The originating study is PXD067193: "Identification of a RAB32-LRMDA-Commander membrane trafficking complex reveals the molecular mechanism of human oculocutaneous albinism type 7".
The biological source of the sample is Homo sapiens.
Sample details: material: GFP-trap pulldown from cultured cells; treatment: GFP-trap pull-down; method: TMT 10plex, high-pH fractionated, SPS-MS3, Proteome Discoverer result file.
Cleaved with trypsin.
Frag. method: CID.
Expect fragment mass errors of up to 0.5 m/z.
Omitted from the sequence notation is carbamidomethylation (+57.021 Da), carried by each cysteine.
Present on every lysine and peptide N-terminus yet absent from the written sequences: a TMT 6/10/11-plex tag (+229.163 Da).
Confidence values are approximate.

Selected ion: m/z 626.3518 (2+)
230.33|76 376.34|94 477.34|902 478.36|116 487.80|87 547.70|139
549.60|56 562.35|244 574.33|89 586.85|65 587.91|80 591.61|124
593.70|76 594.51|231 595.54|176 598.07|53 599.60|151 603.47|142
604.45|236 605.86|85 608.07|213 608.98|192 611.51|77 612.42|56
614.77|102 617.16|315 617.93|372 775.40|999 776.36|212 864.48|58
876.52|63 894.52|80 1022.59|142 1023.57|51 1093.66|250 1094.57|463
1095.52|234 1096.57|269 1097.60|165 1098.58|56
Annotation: 376.34 -> y1; 477.34 -> y2; 478.36 -> y2 13C; 574.33 -> y3-H2O; 617.16 -> precursor-H2O 2+; 775.40 -> b6; 776.36 -> b6 13C; 864.48 -> y6; 876.52 -> b7
Assignment: GTGNTDTK
How sure: 90%
Alternatives: -
Molecular formula: C46[13C]8H92N12[15N]2O19
Mass error: +1.5 ppm
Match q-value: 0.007
Protein: Leiomodin-1 (LMOD1, P29536)
Protein positions: 258-265
Species: Homo sapiens